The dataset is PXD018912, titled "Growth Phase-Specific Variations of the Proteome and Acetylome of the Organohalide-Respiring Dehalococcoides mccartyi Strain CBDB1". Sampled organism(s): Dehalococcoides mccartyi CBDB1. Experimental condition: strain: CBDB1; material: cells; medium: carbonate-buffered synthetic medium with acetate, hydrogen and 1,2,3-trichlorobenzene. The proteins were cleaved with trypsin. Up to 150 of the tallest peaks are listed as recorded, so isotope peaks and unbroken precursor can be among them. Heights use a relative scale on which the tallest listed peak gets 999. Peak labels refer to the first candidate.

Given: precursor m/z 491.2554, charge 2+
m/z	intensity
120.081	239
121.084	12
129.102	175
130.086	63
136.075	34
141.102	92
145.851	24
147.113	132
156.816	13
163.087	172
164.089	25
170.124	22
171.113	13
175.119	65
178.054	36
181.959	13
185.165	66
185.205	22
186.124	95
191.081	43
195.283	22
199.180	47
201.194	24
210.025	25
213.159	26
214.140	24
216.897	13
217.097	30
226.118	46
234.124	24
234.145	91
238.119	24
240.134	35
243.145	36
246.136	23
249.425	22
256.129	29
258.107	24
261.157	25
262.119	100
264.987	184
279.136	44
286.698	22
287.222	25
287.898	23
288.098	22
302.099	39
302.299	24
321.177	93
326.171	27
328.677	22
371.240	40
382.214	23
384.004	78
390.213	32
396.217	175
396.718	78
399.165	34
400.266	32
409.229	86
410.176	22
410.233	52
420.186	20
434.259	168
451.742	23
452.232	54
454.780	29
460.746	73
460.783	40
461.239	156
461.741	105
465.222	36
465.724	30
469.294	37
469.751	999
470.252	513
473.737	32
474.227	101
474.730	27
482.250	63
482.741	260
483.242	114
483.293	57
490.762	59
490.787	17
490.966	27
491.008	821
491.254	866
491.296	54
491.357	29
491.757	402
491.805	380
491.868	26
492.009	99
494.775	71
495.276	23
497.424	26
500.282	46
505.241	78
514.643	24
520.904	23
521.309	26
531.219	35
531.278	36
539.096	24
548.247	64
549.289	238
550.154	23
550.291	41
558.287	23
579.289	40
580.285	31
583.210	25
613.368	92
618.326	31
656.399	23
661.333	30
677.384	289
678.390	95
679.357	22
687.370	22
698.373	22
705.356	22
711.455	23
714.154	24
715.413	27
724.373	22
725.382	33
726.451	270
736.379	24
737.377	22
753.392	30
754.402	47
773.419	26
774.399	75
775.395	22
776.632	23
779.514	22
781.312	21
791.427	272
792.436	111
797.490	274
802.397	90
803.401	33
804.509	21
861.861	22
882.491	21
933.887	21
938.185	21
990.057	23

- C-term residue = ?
  Lysine, K.

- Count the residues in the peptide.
  The peptide has 8 residues.

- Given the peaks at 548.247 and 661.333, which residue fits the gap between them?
  Observed 113.086, residue mass 113.084, matched to leucine or isoleucine (L/I).

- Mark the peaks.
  [(147.113, "y1"), (234.145, "y2"), (321.177, "y3"), (434.259, "y4"), (549.289, "y5"), (677.384, "y6"), (791.427, "y7"), (396.217, "y7^2+"), (191.081, "b1"), (548.247, "b4"), (661.333, "b5"), (129.102, "y1-18"), (130.086, "y1-17"), (531.278, "y5-18"), (773.419, "y7-18"), (774.399, "y7-17"), (288.098, "b2-17"), (531.219, "b4-17"), (163.087, "a1"), (482.250, "parent-18^2+"), (482.741, "parent-17^2+"), (491.254, "parent^2+"), (120.081, "Imm-F"), (121.084, "Imm-F isotope"), (164.089, "a1 isotope"), (396.718, "y7^2+ isotope"), (483.242, "parent-17^2+ isotope"), (491.757, "parent^2+ isotope"), (550.291, "y5 isotope"), (678.390, "y6 isotope"), (792.436, "y7 isotope")]

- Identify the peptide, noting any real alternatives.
  [Carbamyl]-FNKDLSSK
Assignment confidence: fairly high

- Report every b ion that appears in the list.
  b1, b4 and b5.

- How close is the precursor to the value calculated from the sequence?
  m/z (calc) = 491.2536; error = +3.6 ppm.

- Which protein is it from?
  Large ribosomal subunit protein bL9 (rplI, Q3ZZV8), residues 133 to 140.